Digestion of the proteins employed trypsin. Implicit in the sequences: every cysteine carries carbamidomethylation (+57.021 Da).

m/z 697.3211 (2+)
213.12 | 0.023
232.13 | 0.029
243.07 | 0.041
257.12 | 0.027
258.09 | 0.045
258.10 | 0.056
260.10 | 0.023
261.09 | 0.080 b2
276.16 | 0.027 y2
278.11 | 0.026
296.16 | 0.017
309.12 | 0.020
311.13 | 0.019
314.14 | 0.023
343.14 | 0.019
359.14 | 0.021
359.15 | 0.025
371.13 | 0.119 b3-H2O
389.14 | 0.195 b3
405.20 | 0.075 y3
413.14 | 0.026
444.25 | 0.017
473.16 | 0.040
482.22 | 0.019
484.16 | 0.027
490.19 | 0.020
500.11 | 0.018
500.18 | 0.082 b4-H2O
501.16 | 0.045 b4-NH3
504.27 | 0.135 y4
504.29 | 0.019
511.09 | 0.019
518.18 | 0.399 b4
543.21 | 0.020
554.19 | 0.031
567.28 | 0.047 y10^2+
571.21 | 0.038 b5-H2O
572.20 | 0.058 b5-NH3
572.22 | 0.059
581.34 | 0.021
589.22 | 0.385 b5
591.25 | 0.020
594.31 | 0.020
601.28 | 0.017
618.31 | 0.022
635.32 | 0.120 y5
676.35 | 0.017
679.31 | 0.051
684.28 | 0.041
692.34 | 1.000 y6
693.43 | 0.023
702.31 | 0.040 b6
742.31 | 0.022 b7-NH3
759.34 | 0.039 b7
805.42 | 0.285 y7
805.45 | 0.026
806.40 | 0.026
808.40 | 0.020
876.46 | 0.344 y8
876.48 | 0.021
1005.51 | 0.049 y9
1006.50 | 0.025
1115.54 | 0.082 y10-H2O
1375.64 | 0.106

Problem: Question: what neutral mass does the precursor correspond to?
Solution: Mass (neutral) 1392.628 Da, computed as (m/z − 1.00728) × 2.

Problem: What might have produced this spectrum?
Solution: [+42.0106]-M[+15.9949]AQEALGMVETR
Confidence: very high, 99%

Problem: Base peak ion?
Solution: m/z 692.34 is labelled y6, which refers to the last 6 residues (GMVETR), charge 1+.